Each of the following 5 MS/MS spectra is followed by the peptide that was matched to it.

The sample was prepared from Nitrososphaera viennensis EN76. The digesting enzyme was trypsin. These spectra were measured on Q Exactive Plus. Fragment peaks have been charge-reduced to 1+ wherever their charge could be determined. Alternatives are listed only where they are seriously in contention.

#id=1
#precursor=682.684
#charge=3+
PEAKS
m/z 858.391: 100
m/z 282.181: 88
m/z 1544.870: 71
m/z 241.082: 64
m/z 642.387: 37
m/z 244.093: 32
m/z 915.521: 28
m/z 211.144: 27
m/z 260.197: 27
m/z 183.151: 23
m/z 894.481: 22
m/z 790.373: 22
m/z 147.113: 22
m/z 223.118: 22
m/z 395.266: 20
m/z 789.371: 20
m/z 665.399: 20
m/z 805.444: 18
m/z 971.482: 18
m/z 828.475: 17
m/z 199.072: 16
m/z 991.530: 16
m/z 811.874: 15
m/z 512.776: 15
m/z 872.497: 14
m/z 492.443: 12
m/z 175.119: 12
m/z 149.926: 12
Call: [+42.0106]-SENESDVSLKHIYELLK
Conf.: 90%
Runners-up: none in contention
Formula: C90H144N22O32 | Protein: Gins51 C-terminal domain-containing protein (NVIE_018540, A0A060HHN6) | Residues: 2-18 | Neutral mass: 2045.030 Da | Order not shown by the fragments: S1-E2, N3-E4, S5-K10, H11-L15
Fragment ions:
- y1, 147.113
- b2-H2O, 241.082
- y2, 260.197
- y15++, 894.481
- y7, 915.521
- y13, 1544.870

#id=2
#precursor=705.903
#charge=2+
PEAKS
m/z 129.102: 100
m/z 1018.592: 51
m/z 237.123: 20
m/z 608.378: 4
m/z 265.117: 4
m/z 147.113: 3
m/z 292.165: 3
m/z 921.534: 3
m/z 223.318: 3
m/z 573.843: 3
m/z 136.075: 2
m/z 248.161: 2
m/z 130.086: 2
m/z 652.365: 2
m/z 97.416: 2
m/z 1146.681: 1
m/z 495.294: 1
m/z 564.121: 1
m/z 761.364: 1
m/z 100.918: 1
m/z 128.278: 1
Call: TYKPGLVQLYTK
Conf.: 99%
Runners-up: none in contention
Formula: C67H107N15O18 | Protein: dolichyl-phosphooligosaccharide-protein glycotransferase (NVIE_025270, A0A060HUN4) | Residues: 671-682 | Neutral mass: 1409.791 Da | Order not shown by the fragments: T1-Y2, G5-V7, Q8-Y10
Fragment ions:
- y1-H2O, 129.102
- y1-NH3, 130.086
- Y immonium, 136.075
- y1, 147.113
- a2, 237.123
- y2, 248.161
- b2, 265.117
- int. YK, 292.165
- int. PGLVQ, 495.294
- y10++, 573.843
- int. PGLVQL, 608.378
- y5, 652.365
- y8, 921.534
- y9, 1018.592
- y10, 1146.681

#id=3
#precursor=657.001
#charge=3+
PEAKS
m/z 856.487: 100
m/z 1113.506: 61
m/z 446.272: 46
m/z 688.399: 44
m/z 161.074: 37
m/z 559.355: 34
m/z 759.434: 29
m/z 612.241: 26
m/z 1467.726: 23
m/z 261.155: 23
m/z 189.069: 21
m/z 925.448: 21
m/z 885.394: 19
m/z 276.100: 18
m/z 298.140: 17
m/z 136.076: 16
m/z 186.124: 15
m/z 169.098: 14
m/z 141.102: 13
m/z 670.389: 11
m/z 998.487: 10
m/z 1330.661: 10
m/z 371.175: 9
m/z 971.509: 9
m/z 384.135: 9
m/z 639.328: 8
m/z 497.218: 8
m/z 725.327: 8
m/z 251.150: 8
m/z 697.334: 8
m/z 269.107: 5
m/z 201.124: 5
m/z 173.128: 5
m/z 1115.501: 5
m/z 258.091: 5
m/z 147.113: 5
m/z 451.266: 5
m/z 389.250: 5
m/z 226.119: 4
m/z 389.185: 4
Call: GMSIIHMDIDPAEIGKNK
Conf.: 99%
Runners-up: none in contention
Formula: C84H141N23O27S2 | Protein: Acetolactate synthase (ilvB, A0A060HND7) | Residues: 294-311 | Neutral mass: 1967.981 Da | Order not shown by the fragments: G1-M2, M7-D8
Fragment ions:
- int. PA-CO, 141.102
- y1, 147.113
- a2, 161.074
- int. PA, 169.098
- int. SI-CO, 173.128
- int. GK, 186.124
- b2, 189.069
- int. SI, 201.124
- int. IH, 251.150
- b3-H2O, 258.091
- y2, 261.155
- int. HM, 269.107
- b3, 276.100
- int. PAE, 298.140
- b4-H2O, 371.175
- int. HMD, 384.135
- b4, 389.185
- y3, 389.250
- y4, 446.272
- int. SIIH, 451.266
- int. IHMD, 497.218
- y5, 559.355
- b6, 639.328
- y6-H2O, 670.389
- y6, 688.399
- y7, 759.434
- y8, 856.487
- b8, 885.394
- y9, 971.509
- b9, 998.487
- b10, 1113.506
- y12, 1330.661
- y13, 1467.726

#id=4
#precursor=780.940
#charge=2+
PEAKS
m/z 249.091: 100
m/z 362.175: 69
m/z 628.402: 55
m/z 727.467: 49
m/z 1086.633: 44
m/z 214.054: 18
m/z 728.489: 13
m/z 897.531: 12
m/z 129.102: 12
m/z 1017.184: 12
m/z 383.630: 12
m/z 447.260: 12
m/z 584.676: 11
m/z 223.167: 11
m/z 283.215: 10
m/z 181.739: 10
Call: TM[+15.9949]LIEMVVPILASK
Conf.: 90%
Runners-up: none in contention
Formula: C70H125N15O20S2 | Protein: Urease accessory protein UreG (ureG, A0A060HK87) | Residues: 23-36 | Neutral mass: 1559.865 Da | Order not shown by the fragments: T1-M2, E5-V7, P9-K14
Fragment ions:
- y1-H2O, 129.102
- b2, 249.091
- b3, 362.175
- y6, 628.402
- y7, 727.467
- y10, 1086.633

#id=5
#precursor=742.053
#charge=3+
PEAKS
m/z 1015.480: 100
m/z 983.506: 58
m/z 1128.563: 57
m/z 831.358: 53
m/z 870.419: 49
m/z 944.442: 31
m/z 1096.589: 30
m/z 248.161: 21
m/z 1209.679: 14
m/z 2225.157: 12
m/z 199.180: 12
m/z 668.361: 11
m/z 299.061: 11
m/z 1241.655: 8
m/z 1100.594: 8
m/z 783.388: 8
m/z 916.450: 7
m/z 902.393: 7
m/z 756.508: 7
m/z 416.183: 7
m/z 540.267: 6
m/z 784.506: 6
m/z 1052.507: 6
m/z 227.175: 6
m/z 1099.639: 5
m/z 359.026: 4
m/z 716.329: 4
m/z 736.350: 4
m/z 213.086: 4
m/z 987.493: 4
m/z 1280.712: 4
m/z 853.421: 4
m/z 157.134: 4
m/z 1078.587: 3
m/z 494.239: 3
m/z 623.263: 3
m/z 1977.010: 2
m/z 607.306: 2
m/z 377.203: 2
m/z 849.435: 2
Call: GGSDRTAADIAIILSDKYETK
Conf.: 99%
Runners-up: none in contention
Formula: C95H158N26O35 | Protein: Putative aspartokinase (NVIE_021110, A0A060HLL3) | Residues: 218-238 | Neutral mass: 2223.137 Da | Order not shown by the fragments: G1-A8, T20-K21
Fragment ions:
- int. II-CO, 199.180
- int. II, 227.175
- y2, 248.161
- y3, 377.203
- b9++, 416.183
- y4, 540.267
- y5, 668.361
- b8, 716.329
- y6, 783.388
- b9, 831.358
- y7, 870.419
- a10, 916.450
- b10, 944.442
- y8, 983.506
- b11, 1015.480
- y9-H2O, 1078.587
- y9, 1096.589
- b12, 1128.563
- y10, 1209.679
- b13, 1241.655
- y11, 1280.712
- b19, 1977.010